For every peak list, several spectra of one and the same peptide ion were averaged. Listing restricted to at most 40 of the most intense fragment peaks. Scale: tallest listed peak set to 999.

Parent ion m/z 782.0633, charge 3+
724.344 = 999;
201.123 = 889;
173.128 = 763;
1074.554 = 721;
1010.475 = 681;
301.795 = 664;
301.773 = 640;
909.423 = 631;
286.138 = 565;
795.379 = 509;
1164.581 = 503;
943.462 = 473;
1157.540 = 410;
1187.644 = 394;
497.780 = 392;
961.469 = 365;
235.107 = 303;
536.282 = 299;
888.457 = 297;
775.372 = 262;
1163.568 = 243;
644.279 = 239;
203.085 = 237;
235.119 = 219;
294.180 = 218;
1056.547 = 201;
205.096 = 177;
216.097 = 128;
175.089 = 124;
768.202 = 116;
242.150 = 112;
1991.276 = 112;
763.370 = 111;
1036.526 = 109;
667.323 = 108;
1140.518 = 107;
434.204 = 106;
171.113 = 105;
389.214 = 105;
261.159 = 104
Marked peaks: {"173.13": "a2", "201.12": "b2", "216.10": "internal TN", "235.12": "internal PH", "261.16": "internal LF", "294.18": "y2", "434.20": "internal FTNA", "536.28": "y4", "667.32": "y5", "724.34": "y6", "763.37": "b7", "795.38": "y7", "909.42": "y8", "943.46": "b9-18", "961.47": "b9", "1010.48": "y9", "1056.55": "b10-18", "1074.55": "b10", "1140.52": "y10-17", "1157.54": "y10", "1187.64": "b11"}
Best candidate: SLVPHNDPTLLFTNAGMNQFK (confidence 99%)
Formula: C105H162N28O31S | Theoretical neutral mass: 2343.1682 Da | Intensity explained: 61% | Bond coverage: 12 of 20

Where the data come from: The sample under study is from Escherichia coli. Fragmentation | HCD.